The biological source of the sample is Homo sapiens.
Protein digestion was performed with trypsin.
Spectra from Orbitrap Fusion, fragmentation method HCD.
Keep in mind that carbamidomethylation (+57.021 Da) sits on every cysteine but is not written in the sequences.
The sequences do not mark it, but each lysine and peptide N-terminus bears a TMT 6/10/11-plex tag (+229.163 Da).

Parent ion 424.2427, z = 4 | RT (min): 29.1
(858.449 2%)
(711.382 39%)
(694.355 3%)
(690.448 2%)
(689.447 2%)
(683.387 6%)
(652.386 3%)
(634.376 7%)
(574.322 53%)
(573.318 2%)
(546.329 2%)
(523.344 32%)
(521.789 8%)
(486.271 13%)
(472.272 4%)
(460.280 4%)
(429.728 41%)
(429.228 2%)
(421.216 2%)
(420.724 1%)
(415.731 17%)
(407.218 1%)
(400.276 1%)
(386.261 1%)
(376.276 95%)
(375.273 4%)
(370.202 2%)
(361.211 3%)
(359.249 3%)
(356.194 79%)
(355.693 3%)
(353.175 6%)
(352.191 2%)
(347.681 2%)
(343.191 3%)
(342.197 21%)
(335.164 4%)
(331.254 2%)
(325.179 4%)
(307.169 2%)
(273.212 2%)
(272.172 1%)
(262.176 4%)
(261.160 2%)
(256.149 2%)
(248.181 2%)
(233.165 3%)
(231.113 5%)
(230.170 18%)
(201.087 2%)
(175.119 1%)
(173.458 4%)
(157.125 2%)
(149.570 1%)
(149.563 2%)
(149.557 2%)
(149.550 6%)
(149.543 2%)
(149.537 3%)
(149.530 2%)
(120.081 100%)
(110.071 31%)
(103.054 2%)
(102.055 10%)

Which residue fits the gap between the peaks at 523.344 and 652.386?
The observed gap, 129.042, agrees with the residue mass of glutamate (E), 129.043.

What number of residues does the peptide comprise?
Its length is 10 residues.

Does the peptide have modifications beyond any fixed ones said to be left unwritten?
No.

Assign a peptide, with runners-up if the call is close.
{"MVNHFIAEFK": "firm, 99%"}

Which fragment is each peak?
376.28 (y1); 523.34 (y2); 262.18 (y2^2); 652.39 (y3); 361.21 (b1); 460.28 (b2); 574.32 (b3); 711.38 (b4); 356.19 (b4^2); 858.45 (b5); 429.73 (b5^2); 486.27 (b6^2); 521.79 (b7^2); 359.25 (y1-NH3); 634.38 (y3-H2O); 694.36 (b4-NH3); 347.68 (b4-NH3^2); 420.72 (b5-H2O^2); 421.22 (b5-NH3^2); 546.33 (a3); 683.39 (a4); 201.09 (internal-AE); 233.17 (internal-FI-CO); 261.16 (internal-FI); 102.06 (imm. E); 110.07 (imm. H); 120.08 (imm. F); 230.17 (intact tag)

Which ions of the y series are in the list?
y1, y2 and y3.

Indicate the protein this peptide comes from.
Heat shock cognate 71 kDa protein (HSPA8, P11142), residues 237 to 246.

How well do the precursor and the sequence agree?
The expected m/z is 424.2430, making the error -0.6 ppm.